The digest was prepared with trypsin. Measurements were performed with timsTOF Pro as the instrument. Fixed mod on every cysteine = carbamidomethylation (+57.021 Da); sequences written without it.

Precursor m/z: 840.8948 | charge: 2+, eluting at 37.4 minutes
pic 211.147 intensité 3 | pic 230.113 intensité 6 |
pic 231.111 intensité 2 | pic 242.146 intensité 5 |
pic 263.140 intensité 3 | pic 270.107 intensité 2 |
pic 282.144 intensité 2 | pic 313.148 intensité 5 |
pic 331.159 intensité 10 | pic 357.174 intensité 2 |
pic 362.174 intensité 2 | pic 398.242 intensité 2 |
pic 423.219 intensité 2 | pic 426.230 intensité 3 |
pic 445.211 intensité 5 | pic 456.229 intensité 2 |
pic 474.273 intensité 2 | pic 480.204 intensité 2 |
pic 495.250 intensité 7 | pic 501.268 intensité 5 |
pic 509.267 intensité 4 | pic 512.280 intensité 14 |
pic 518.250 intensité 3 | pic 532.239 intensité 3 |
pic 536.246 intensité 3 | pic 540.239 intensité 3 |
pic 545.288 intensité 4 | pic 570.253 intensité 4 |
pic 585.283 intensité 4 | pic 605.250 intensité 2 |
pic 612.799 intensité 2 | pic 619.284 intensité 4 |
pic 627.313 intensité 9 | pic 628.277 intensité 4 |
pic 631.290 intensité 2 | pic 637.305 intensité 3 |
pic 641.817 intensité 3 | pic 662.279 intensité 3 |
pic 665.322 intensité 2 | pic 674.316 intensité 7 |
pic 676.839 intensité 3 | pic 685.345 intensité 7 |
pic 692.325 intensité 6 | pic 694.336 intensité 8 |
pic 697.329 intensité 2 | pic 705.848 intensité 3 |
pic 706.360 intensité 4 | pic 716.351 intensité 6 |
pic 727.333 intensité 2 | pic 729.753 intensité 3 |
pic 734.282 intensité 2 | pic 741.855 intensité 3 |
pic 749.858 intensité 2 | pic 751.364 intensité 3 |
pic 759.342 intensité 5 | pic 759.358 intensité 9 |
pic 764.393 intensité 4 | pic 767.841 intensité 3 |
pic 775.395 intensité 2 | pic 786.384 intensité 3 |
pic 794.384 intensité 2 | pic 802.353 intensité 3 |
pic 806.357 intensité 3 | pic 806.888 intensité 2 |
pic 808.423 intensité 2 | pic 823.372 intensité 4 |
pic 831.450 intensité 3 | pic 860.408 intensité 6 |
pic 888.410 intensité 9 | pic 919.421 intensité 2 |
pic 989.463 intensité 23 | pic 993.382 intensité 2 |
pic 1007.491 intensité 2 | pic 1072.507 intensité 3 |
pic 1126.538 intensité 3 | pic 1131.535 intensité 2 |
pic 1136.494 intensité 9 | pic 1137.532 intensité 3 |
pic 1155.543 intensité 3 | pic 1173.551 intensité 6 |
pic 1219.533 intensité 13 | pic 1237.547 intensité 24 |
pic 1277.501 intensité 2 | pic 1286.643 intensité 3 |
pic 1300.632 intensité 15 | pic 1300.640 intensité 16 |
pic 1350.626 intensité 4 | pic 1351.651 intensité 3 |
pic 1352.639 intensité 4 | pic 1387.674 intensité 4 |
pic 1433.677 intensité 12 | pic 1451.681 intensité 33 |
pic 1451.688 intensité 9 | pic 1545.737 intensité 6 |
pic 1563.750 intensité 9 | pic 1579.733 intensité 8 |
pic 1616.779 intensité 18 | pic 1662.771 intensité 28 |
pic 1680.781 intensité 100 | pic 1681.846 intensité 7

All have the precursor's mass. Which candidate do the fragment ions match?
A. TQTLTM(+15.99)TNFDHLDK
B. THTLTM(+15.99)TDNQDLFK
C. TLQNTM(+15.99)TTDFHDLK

A. Tally of matched b and y ions: 15 for A, 3 for B and 4 for C.

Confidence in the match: 0.99
Fragment matches:
230.113  b2
313.148  b3-H2O
331.159  b3
362.174  int. LTM(+15.99)
426.230  b4-H2O
495.250  y4-NH3
512.280  y4
545.288  b5
619.284  y10 2+
627.313  y5
674.316  b6-H2O
692.325  b6
767.841  b13 2+
888.410  y7
989.463  y8
1072.507  y9-CH4SO
1136.494  y9
1173.551  y10-CH4SO
1219.533  y10-H2O
1237.547  y10
1350.626  y11
1387.674  y12-CH4SO
1433.677  y12-H2O
1451.681  y12
1579.733  y13
1680.781  precursor